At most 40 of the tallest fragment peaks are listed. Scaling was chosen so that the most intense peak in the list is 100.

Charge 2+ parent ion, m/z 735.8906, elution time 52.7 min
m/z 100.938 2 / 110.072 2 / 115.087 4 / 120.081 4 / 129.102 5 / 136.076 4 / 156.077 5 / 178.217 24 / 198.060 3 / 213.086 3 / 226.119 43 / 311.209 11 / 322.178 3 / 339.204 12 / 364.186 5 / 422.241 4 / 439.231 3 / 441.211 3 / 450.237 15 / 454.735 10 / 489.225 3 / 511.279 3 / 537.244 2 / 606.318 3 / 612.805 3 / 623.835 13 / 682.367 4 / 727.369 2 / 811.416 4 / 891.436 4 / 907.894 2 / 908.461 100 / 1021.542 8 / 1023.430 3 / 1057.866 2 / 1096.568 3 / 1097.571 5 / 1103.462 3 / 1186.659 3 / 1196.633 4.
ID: [-17.0265]-QLPQIPEQIRHE - 0.50; else [-17.0265]-QLPQIPEQLRHE - 0.50
Marked peaks for the leading candidate: {"110.072": "H immonium", "226.119": "internal-PQ", "322.178": "b3", "339.204": "internal-LPQ", "422.241": "a4", "450.237": "b4", "454.735": "y7^2+", "511.279": "y8^2+", "623.835": "y10^2+", "682.367": "y5", "811.416": "y6", "891.436": "y7-NH3", "908.461": "y7", "1021.542": "y8", "1186.659": "b10"}

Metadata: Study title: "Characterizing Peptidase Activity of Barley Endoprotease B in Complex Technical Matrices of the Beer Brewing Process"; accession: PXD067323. The study covers Hordeum vulgare subsp. vulgare and Komagataella phaffii. Data were acquired on peptides that had not been treated with a protease. Acquisition details: instrument Orbitrap Fusion Lumos, fragmentation HCD.